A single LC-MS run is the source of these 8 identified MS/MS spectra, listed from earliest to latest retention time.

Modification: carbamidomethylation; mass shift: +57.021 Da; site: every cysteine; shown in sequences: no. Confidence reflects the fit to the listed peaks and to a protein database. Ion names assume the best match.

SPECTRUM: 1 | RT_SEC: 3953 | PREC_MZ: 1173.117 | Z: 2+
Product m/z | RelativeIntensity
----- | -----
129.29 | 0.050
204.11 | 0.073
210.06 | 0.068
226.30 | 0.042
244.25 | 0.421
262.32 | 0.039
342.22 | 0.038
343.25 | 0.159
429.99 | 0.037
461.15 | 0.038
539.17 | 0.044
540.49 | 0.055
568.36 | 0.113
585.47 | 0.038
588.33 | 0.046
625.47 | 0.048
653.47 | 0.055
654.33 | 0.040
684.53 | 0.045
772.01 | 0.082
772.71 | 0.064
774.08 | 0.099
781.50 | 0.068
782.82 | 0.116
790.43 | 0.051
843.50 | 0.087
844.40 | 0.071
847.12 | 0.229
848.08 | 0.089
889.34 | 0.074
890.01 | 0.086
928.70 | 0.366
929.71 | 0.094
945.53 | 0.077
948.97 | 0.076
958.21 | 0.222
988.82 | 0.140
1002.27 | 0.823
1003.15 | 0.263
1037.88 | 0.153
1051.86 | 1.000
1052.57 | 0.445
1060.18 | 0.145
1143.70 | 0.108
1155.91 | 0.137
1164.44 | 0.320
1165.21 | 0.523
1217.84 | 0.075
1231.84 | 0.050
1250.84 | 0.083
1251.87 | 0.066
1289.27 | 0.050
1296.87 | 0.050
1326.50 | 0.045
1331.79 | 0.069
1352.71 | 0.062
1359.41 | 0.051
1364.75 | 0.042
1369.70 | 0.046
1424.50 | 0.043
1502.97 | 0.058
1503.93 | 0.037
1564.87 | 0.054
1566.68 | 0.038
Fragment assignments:
ion	m/z
y2 +PK	244.25
y3 +V	343.25
y5 +YF	653.47
y7 +GA	781.50
y12	1331.79
y18^2	958.21
y20^2 +GF	1060.18
b5	568.36
b6 +G	625.47
b8 +FA	843.50
b12	1250.84
b13 +N	1364.75
b15 +SI	1564.87
b15^2	782.82
b17^2 +GA	847.12
b18^2 +Y	928.70
b19^2 +F	1002.27
b20^2 +V	1051.86
y2-H2O	226.30
y18-H2O^2	948.97
b15-H2O^2	774.08
a5	540.49
precursor-H2O^2	1164.44
b12 iso1	1251.87
Proposed sequence: IIGFHGFAGNHVNSIGAYFVPK
Probability correct: 0.99
Chemical formula: C112H161N29O27; Intensity explained: 57%; Order taken from the database: G3-F4, F7-A8, G9-N10, H11-V12, S14-I15, G16-A17, P21-K22

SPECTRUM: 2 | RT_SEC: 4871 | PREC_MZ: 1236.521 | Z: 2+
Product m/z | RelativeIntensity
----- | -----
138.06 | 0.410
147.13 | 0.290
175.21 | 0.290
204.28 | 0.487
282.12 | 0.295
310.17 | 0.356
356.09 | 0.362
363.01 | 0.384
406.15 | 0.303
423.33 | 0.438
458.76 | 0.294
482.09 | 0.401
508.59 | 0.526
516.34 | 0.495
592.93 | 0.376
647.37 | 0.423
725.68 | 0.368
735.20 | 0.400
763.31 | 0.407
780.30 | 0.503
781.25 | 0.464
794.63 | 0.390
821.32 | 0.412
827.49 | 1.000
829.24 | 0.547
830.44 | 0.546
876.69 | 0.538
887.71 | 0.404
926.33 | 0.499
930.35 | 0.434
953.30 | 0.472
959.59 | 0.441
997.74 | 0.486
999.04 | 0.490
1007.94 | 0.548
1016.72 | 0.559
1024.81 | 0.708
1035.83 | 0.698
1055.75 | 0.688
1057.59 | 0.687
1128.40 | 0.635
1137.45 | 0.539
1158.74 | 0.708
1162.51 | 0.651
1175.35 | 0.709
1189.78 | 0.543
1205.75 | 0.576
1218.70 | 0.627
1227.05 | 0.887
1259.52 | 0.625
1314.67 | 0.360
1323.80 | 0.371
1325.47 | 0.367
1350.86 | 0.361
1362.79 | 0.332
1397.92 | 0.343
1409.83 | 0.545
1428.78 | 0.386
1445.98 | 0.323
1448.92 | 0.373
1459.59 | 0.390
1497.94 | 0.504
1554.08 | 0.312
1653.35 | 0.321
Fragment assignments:
ion	m/z
y1 +K	147.13
y4 +DM[Oxidation]V	508.59
y7 +M[Oxidation]GD	827.49
y8 +V	926.33
y9 +M	1057.59
y10 +T	1158.74
y13 +SSL	1445.98
y19^2	1055.75
b12	1314.67
Proposed sequence: CSDFSTTIDSSLTMVM[Oxidation]GDDM[Oxidation]VK
Probability correct: 0.90
Chemical formula: C99H162N24O41S4; Intensity explained: 17%; Order taken from the database: C1-D3, F4-D9, S10-L12, M16-D18, D19-V21

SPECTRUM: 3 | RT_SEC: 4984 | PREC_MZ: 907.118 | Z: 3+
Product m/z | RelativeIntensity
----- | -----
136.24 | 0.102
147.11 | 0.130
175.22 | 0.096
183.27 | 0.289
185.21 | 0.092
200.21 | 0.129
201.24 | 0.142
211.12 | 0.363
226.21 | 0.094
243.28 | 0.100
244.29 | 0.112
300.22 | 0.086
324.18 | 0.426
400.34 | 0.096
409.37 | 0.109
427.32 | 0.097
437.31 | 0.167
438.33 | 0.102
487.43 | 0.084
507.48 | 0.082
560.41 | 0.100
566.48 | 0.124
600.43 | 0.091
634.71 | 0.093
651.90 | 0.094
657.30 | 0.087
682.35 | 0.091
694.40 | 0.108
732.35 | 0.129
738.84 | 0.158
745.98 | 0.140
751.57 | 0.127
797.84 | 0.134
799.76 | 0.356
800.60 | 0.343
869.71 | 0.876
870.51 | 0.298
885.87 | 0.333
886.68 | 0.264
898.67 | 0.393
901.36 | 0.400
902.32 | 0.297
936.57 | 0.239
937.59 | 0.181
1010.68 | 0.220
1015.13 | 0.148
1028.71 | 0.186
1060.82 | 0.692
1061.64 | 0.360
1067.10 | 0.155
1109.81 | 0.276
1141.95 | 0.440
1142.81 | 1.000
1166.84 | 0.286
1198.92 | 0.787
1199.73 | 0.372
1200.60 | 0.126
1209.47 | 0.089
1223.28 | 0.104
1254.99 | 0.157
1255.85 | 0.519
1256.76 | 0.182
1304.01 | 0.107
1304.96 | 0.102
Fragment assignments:
ion	m/z
y1 +R	175.22
y9^2	566.48
y12^2 +DRV	751.57
y15^2 +SWP	936.57
y17^2 +TM[Oxidation]	1060.82
y18^2 +Y	1141.95
y19^2 +L	1198.92
y20^2 +I	1254.99
y21^2 +P	1304.01
y21^3	869.71
b2 +LP	211.12
b3 +I	324.18
b4 +L	437.31
b5 +Y	600.43
a2	183.27
y13^2 or y19^3	799.76
precursor-H2O^3	901.36
immonium Y	136.24
Proposed sequence: LPILYTM[Oxidation]SWPDRVPCSEVTWPR
Probability correct: 0.99
Chemical formula: C124H187N31O34S2; Intensity explained: 40%; Order taken from the database: T6-M7, S8-P10, D11-V13, P14-P21

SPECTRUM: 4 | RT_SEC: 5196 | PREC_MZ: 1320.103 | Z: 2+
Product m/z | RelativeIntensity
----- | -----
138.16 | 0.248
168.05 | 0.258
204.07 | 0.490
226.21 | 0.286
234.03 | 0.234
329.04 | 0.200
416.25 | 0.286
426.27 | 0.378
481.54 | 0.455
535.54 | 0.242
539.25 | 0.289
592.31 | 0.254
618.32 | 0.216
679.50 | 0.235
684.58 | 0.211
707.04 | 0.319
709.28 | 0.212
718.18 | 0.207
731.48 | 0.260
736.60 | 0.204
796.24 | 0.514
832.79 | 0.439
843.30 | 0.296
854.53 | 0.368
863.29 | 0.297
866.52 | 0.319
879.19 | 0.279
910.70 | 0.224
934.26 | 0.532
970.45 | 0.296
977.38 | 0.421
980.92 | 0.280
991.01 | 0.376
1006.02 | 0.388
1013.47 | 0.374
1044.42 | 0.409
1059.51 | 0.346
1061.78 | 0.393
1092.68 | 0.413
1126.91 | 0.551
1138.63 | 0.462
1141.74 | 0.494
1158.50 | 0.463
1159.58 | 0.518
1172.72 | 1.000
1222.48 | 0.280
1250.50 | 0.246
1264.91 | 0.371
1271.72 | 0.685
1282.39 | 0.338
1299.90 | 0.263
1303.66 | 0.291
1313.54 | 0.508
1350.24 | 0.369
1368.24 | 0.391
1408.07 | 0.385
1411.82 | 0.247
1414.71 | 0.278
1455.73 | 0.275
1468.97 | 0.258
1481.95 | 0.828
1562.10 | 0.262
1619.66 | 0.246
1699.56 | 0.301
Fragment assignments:
ion	m/z
y2 +SK	234.03
y5 +TLS	535.54
y9	1044.42
y10 +Q	1172.72
y11 +V	1271.72
y13 +PL	1481.95
b4	539.25
b7 +VNN	866.52
b9 +YE	1158.50
y4-H2O	416.25
y6-H2O	618.32
Proposed sequence: FEFDVNNYEPLVQTCM[Oxidation]TTLSSK
Probability correct: 0.90
Chemical formula: C115H175N27O40S2; Intensity explained: 22%; Order taken from the database: F1-D4, V5-N7, Y8-E9, P10-L11, T14-T17, T18-S20, S21-K22

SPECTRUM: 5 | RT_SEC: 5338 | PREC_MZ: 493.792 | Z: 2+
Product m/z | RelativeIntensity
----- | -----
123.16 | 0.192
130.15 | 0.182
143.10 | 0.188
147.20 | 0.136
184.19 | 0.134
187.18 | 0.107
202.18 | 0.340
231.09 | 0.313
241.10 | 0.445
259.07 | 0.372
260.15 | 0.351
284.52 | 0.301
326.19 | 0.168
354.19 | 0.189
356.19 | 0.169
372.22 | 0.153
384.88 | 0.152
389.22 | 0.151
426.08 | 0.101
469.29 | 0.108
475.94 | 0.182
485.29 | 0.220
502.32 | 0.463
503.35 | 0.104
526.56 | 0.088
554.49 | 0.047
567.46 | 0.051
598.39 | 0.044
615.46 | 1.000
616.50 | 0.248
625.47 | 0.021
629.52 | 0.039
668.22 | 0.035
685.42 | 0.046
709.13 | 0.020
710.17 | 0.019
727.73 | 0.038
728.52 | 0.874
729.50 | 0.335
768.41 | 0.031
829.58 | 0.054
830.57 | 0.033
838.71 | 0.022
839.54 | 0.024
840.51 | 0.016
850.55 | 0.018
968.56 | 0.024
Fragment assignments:
ion	m/z
y1 +K	147.20
y4 +ELL	502.32
y5 +L	615.46
y6 +L	728.52
b2 +[Acetyl]-ES	259.07
b3 +L	372.22
b7	840.51
y1-NH3	130.15
y5-NH3	598.39
b2-H2O	241.10
b3-H2O	354.19
a2	231.09
y4 iso1	503.35
y5 iso1	616.50
y6 iso1	729.50
Proposed sequence: [Acetyl]-ESLLELLK
Probability correct: 0.99
Chemical formula: C45H79N9O15; Intensity explained: 58%; Order taken from the database: E1-S2, E5-L7

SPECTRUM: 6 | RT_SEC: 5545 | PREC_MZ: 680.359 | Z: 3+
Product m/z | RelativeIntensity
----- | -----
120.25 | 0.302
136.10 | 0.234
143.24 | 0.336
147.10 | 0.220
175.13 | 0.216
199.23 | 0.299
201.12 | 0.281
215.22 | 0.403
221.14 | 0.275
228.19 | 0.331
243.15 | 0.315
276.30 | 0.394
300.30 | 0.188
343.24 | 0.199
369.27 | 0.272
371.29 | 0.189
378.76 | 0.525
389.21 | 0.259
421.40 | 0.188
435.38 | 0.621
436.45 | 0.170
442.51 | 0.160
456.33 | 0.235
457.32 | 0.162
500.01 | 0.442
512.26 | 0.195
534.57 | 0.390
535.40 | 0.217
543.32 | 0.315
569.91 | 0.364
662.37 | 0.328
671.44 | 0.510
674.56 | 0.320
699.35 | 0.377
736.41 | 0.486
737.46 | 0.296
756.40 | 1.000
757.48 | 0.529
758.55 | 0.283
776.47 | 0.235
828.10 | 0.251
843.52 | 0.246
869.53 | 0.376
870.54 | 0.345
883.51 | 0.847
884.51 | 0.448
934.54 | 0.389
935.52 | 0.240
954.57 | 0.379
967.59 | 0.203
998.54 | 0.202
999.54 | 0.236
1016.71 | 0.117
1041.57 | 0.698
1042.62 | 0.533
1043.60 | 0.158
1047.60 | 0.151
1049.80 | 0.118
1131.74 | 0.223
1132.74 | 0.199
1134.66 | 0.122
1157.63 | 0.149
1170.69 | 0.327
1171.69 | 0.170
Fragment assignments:
ion	m/z
y1 +K	147.10
y2 +E	276.30
y3 +L	389.21
y6 +SFI	736.41
y7 +F	883.51
y7^2	442.51
y8 +A	954.57
y9 +S	1041.57
y10 +E	1170.69
b2^2 +RN	136.10
b4^2 +SP	228.19
b6 +PF	699.35
b7 +G	756.40
b7^2	378.76
b8 +L	869.53
b8^2	435.38
b9 +E	998.54
b9^2	500.01
b10^2 +S	543.32
y3-H2O	371.29
y9-H2O^2	512.26
b11-H2O^2	569.91
a2	243.15
precursor-H2O^3	674.56
immonium F	120.25
y6 iso1	737.46
b7 iso1	757.48
y7 iso1	884.51
y9 iso1	1042.62
y10 iso1	1171.69
Proposed sequence: RNSPPFGLESAFSFILEK
Probability correct: 0.99
Chemical formula: C95H143N23O27; Intensity explained: 59%; Order taken from the database: R1-N2, S3-P4, P5-F6, S13-I15

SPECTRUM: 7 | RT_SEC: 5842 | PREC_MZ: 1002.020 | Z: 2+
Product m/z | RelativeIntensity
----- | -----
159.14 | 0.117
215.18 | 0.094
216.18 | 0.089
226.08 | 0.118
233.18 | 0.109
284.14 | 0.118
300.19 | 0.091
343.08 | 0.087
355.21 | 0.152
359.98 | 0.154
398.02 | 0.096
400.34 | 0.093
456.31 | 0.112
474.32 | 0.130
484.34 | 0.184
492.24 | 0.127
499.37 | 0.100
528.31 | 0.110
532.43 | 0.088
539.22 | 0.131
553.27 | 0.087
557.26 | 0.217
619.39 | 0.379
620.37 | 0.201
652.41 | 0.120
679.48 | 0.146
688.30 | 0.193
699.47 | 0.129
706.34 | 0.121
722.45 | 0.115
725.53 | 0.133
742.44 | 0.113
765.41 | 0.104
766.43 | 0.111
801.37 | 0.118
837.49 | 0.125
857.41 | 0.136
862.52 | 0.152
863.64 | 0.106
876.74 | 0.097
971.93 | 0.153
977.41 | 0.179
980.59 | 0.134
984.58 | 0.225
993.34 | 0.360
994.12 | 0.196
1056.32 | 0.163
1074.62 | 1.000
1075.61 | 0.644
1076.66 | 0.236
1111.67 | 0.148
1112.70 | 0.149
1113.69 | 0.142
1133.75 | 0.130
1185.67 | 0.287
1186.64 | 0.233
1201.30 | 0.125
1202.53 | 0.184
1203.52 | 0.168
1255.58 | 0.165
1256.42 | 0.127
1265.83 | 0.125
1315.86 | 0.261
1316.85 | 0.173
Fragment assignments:
ion	m/z
y5	619.39
y8 +GSV	862.52
y9 +D	977.41
y10 +P	1074.62
y11 +Q	1202.53
y12 +L	1315.86
b7	688.30
b8 +L	801.37
b4-H2O	355.21
b6-H2O	557.26
a2	159.14
precursor-H2O^2	993.34
y5 iso1	620.37
y8 iso1	863.64
y10 iso1	1075.61
y11 iso1	1203.52
y12 iso1	1316.85
Proposed sequence: SVSVSDILQPDGSVPDFLK
Probability correct: 0.90
Chemical formula: C89H143N21O31; Intensity explained: 42%; Order taken from the database: S1-I7, G12-V14, P15-K19

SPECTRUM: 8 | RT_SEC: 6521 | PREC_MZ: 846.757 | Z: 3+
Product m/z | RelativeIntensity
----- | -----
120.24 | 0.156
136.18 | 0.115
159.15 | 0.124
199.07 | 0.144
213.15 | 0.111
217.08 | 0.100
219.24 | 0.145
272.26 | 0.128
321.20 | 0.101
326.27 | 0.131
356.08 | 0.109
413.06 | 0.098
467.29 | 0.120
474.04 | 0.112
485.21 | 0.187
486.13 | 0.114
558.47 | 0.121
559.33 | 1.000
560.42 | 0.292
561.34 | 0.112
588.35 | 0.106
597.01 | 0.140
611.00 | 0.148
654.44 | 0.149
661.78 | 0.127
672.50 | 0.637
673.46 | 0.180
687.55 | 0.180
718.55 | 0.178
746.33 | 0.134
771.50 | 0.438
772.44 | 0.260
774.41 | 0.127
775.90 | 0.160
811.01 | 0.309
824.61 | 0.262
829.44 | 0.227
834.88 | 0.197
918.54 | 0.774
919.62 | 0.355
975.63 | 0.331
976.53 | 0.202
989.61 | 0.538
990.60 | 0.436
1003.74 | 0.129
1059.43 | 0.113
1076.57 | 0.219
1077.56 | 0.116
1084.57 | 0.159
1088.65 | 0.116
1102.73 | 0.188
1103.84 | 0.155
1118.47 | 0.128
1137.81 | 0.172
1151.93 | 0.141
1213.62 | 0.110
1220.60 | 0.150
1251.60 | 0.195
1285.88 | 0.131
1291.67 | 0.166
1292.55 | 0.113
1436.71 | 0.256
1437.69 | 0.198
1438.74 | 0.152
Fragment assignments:
ion	m/z
y5	559.33
y6 +I	672.50
y7 +V	771.50
y8 +F	918.54
y9 +A	989.61
y10 +L	1102.73
b5	485.21
b9	975.63
b10 +T	1076.57
b12 +GS	1220.60
b12^2	611.00
b14 +SE	1436.71
b16^2 +LA	811.01
b5-H2O	467.29
b13^2 or y6-H2O	654.44
immonium F	120.24
immonium W	159.15
y5 iso1	560.42
y6 iso1	673.46
y7 iso1	772.44
y8 iso1	919.62
b9 iso1	976.53
b10 iso1	1077.56
y10 iso1	1103.84
b14 iso1	1437.69
Proposed sequence: WGPGSPM[Oxidation]FVTGSSELAFVIPDLSK
Probability correct: 0.90
Chemical formula: C117H176N26O35S; Intensity explained: 57%; Order taken from the database: W1-S5, P6-V9, G11-S12, S13-E14, P20-K24

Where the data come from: The sample was obtained from Arabidopsis thaliana. Digested with trypsin. The instrument used was Orbitrap Fusion. Expect fragment mass errors of up to 0.5 m/z.